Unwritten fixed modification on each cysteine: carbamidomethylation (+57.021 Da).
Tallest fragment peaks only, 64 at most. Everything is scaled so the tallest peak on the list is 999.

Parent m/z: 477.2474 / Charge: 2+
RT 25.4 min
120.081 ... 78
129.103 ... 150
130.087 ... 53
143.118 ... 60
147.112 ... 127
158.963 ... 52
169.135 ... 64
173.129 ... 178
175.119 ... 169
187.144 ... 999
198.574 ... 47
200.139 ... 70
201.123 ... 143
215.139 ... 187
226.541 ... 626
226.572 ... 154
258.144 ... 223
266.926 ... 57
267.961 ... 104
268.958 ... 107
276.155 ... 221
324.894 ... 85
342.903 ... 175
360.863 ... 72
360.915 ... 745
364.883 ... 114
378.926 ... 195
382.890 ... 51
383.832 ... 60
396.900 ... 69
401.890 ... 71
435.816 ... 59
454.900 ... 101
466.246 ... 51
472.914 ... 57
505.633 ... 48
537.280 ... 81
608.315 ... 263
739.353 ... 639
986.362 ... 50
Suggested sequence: TIMAAQYR, 0.99
Monoisotopic mass: 952.4800 Da | Error: +0.2 ppm | Explained intensity: 35% | Neutral mass: 952.480 Da | Order not fixed by the main ion series: T1-I2, Q6-Y7
Peak annotations:
ion	m/z
a(2)	187.144
y(6)	739.353
y(5)	608.315
b(2)	215.139
y(1)	175.119
y(4)	537.280
y(3)	466.246

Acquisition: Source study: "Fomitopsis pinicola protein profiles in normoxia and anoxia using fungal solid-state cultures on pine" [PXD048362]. The biological source of the sample is Fomitopsis pinicola. The digest was prepared with trypsin. Mass spectrometer used: Orbitrap Exploris 480.